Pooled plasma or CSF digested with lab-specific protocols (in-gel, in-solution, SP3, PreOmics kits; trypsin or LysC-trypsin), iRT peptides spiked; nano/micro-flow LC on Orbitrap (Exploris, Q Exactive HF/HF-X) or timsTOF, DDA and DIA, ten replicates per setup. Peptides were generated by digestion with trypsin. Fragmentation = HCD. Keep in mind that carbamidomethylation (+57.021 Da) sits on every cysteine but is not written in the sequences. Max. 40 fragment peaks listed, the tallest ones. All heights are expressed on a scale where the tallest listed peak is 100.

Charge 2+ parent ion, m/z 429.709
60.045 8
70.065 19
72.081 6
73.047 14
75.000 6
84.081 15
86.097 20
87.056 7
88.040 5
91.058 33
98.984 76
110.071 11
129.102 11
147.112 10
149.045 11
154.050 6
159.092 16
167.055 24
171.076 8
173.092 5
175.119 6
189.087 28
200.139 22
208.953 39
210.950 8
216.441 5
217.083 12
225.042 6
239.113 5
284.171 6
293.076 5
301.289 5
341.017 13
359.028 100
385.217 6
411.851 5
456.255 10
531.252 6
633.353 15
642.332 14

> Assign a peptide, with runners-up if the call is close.
1. SEWATHK (99%)

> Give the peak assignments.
{"147.11": "y1", "284.17": "y2", "385.22": "y3", "456.26": "y4", "642.33": "y5", "217.08": "b2", "129.10": "y1-18", "60.05": "a1", "189.09": "a2", "84.08": "K-17 immonium", "110.07": "H immonium", "159.09": "W immonium"}

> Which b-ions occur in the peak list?
b2.

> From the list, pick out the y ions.
y1, y2, y3, y4 and y5.

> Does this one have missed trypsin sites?
It has none.